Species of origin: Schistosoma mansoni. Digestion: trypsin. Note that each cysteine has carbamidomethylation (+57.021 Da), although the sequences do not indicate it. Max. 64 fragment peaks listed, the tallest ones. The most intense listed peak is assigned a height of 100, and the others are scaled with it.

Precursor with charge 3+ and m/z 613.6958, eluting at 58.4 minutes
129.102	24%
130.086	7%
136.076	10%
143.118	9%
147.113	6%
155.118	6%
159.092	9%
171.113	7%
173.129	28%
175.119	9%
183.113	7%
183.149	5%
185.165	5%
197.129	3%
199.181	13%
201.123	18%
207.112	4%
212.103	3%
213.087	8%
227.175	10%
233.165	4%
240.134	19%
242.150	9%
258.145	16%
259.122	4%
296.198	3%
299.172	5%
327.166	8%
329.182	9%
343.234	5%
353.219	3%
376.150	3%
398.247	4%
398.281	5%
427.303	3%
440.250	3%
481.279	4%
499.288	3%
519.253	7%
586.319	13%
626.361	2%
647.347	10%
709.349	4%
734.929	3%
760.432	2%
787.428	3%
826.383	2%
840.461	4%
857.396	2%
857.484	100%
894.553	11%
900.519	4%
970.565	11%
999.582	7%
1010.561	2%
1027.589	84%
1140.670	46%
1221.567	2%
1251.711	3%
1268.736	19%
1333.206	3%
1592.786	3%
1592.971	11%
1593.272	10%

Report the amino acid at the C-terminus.
Arginine, R.

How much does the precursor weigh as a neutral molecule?
It is 1838.066 Da, since (m/z − 1.00728) × 3 gives that value.

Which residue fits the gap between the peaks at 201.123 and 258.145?
It works out to 57.022, which fits glycine (G) (residue mass 57.021).

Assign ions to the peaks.
mz,ion
175.12,y1 +R
519.25,y4 +TNE
647.35,y5 +K
760.43,y6 +I
857.48,y7 +P
970.57,y8 +L
1027.59,y9 +G
1140.67,y10 +I
1268.74,y11 +Q
734.93,y13++ +SI
201.12,b2 +LS
258.15,b3 +G
840.46,y7-NH3
1010.56,y9-NH3
1251.71,y11-NH3
626.36,y11-NH3++
183.11,b2-H2O
240.13,b3-H2O
353.22,b4-H2O
440.25,b5-H2O
173.13,a2
143.12,internal GL-CO
171.11,internal GL
242.15,internal IQ
299.17,internal QIG
329.18,internal SIQ
343.23,internal IKT

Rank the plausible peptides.
LSGLSIQIGLPIKTNER [confident, 99%]

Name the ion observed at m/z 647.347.
The ion y5 gives the peak at m/z 647.347; it corresponds to the last 5 residues (KTNER), charge 1+.